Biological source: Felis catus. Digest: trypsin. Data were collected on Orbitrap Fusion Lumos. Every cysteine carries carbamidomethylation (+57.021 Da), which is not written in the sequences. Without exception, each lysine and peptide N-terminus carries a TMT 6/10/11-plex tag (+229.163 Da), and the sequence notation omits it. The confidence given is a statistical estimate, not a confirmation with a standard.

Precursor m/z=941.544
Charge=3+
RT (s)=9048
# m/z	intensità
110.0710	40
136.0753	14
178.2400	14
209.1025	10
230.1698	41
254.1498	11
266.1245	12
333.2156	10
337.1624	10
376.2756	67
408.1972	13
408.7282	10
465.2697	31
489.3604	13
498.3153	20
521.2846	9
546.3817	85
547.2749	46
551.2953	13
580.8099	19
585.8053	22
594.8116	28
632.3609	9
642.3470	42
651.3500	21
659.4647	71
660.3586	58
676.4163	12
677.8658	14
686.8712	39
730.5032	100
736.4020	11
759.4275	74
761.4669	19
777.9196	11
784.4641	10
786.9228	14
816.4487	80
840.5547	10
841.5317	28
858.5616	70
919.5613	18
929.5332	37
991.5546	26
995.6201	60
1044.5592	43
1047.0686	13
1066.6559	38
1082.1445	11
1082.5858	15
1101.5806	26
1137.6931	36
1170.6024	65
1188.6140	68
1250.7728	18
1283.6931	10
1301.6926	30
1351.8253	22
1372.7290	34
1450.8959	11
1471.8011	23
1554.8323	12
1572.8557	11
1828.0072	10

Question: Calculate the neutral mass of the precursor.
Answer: The calculation (m/z − 1.00728) × 3 returns 2821.610 Da.

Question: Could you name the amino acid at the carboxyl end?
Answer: The residue is lysine (K).

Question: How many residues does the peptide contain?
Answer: Residue count: 24.

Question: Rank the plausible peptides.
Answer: MGEIVGLDGSIAVTLAAHQAIGLK - very high

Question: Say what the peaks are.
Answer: 730.5032 y5, 546.3817 y3, 816.4487 b6, 759.4275 b5, 659.4647 y4, 858.5616 y6, 1188.6140 b10, 376.2756 y1, 1170.6024 b10-H2O, 995.6201 y7, 660.3586 b4, 547.2749 b3, 1044.5592 b8, 642.3470 b4-H2O, 230.1698 tag ion, 110.0710 imm(H), 1066.6559 y8, 929.5332 b7, 1137.6931 y9, 1372.7290 b12, 1301.6926 b11, 841.5317 y6-NH3, 1101.5806 b9, 1471.8011 b13, 1351.8253 y11, 498.3153 y7++, 761.4669 y13++, 1250.7728 y10, 1082.5858 b20++, 1047.0686 b19++, 489.3604 y2, 408.1972 int. AAHQ, 266.1245 int. HQ, 676.4163 y11++, 1554.8323 b14-H2O, 1082.1445 y20++, 1572.8557 b14, 1450.8959 y12, 337.1624 int. AHQ, 209.1025 int. AH, 333.2156 a1, 1828.0072 b17, 1283.6931 b11-H2O, 632.3609 a4

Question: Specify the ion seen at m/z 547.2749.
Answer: m/z 547.2749 represents b3, namely the first 3 residues (MGE), charge 1+.